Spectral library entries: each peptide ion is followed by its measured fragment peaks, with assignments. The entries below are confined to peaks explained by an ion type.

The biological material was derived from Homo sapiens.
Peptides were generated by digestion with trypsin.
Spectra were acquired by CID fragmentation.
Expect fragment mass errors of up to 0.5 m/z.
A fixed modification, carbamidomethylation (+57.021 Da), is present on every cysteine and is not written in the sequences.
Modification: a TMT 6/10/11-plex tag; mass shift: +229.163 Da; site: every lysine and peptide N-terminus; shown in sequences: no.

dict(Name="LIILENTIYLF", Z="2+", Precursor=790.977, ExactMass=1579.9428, mzs=np.array([279.16, 442.14, 443.15, 569.47, 682.37, 811.35, 1026.51, 1139.89, 1302.69, 1303.75]), intensities=np.array([9, 29, 5, 14, 7, 6, 9, 100, 35, 13]), ion=["y2", "y3", "y3+i", "b3", "b4", "b5", "b7", "b8", "b9", "b9+i"])
How sure: 99%

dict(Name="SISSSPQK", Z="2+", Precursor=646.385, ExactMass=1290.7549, mzs=np.array([317.19, 376.26, 402.26, 430.21, 517.24, 586.36, 601.32, 602.27, 604.28, 637.55, 663.28, 673.32, 691.28, 862.36, 916.38, 917.46, 975.52]), intensities=np.array([35, 53, 14, 33, 27, 13, 100, 15, 32, 98, 14, 19, 55, 63, 22, 14, 26]), ion=["b1", "y1", "a2", "b2", "b3", "b4-H2O", "y3", "y3+i", "b4", "precursor-H2O(2+)", "a5", "b5-H2O", "b5", "y6", "b7", "b7+i", "y7"])
How sure: 99%